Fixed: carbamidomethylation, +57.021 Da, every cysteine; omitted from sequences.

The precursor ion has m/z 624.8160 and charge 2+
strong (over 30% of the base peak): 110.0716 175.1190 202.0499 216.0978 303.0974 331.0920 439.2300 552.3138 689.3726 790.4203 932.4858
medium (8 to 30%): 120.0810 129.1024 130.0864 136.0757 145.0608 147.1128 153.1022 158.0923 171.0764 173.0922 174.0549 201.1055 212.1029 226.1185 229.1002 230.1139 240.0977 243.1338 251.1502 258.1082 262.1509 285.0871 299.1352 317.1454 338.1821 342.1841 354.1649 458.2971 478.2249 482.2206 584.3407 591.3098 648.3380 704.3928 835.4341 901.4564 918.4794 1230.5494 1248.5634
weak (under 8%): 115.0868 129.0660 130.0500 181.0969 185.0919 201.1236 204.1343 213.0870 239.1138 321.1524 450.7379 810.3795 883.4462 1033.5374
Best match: SGATPMLLSESR
Reliability: 0.99
Other possibilities: -
Elemental formula: C51H89N15O19S
Intensity explained: 32%
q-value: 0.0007
Neutral mass: 1247.617 Da
Peak annotations: y1 (175.1190); y2 (262.1509); y4 (478.2249); y5 (591.3098); y6 (704.3928); y7 (835.4341); y8 (932.4858); y9 (1033.5374); b2 (145.0608); b3 (216.0978); b4 (317.1454); y1-NH3 (158.0923); b4-H2O (299.1352); int(GAT-H2O) (212.1029); int(GAT) (230.1139); int(PML) (342.1841)

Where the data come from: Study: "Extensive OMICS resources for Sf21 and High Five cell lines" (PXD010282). The study covers Spodoptera frugiperda and Trichoplusia ni. Sample details: strain: Sf21; material: cells; extract: tryptic peptides, high pH reversed-phase prefractionated; method: MaxQuant Andromeda peak list, HCD FTMS. Proteins were proteolysed with trypsin. Peaks come from MaxQuant's processed lists, in which most multiply charged fragments are given as 1+.